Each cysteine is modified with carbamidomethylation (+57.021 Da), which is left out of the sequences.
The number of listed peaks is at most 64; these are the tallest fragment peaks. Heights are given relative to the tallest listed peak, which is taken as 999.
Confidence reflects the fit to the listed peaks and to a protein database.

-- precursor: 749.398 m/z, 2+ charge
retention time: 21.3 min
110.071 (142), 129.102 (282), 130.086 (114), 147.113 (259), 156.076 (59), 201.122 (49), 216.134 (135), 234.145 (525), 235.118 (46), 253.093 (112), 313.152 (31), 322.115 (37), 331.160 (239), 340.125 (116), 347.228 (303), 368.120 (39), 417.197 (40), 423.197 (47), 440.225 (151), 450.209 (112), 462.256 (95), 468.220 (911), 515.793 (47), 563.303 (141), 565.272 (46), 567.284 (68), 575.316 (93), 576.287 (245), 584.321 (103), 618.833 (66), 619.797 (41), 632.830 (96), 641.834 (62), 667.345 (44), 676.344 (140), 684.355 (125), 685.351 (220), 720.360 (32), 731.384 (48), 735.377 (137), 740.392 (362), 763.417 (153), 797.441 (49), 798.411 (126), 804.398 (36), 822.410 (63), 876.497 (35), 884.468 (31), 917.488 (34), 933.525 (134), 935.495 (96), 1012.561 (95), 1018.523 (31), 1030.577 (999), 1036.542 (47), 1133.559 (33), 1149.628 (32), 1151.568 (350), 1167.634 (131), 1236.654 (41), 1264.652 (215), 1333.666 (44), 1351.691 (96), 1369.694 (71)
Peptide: KSDHPGISITDLSK
Confidence: 0.99
Mods: none
Explained intensity: 93%
Cleavages seen: 13 of 13
Protein match: FACT complex subunit SSRP1 (SSRP1, Q08945)
Residues: 566-579
Taxon: Homo sapiens
Stretches of unproven order: none
Fragment ions:
110.071 (142) = H immonium, 129.102 (282) = y1-H2O+, 130.086 (114) = y1-NH3+, 147.113 (259) = y1+, 156.076 (59) = n/a, 201.122 (49) = internal-IS, 216.134 (135) = b2+, 234.145 (525) = y2+, 235.118 (46) = internal-HP, 253.093 (112) = internal-DH, 313.152 (31) = b3-H2O+, 322.115 (37) = internal-SDH-H2O, 331.160 (239) = b3+, 340.125 (116) = internal-SDH, 347.228 (303) = y3+, 368.120 (39) = n/a, 417.197 (40) = internal-SITD, 423.197 (47) = n/a, 440.225 (151) = a4+, 450.209 (112) = b4-H2O+, 462.256 (95) = y4+, 468.220 (911) = b4+, 515.793 (47) = y10++, 563.303 (141) = y5+, 565.272 (46) = b5+, 567.284 (68) = b11-H2O++, 575.316 (93) = y11-H2O++, 576.287 (245) = b11++, 584.321 (103) = y11++, 618.833 (66) = n/a, 619.797 (41) = n/a, 632.830 (96) = b12++, 641.834 (62) = y12++, 667.345 (44) = b13-H2O++, 676.344 (140) = b13++, 684.355 (125) = n/a, 685.351 (220) = y13++, 720.360 (32) = n/a, 731.384 (48) = n/a, 735.377 (137) = b7+, 740.392 (362) = prec-H2O++, 763.417 (153) = y7+, 797.441 (49) = n/a, 798.411 (126) = n/a, 804.398 (36) = b8-H2O+, 822.410 (63) = b8+, 876.497 (35) = y8+, 884.468 (31) = n/a, 917.488 (34) = b9-H2O+, 933.525 (134) = y9+, 935.495 (96) = b9+, 1012.561 (95) = y10-H2O+, 1018.523 (31) = b10-H2O+, 1030.577 (999) = y10+, 1036.542 (47) = b10+, 1133.559 (33) = b11-H2O+, 1149.628 (32) = y11-H2O+, 1151.568 (350) = b11+, 1167.634 (131) = y11+, 1236.654 (41) = a12+, 1264.652 (215) = b12+, 1333.666 (44) = b13-H2O+, 1351.691 (96) = b13+, 1369.694 (71) = y13+

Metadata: Sampled organism(s): Homo sapiens. Peptide fragmentation: HCD.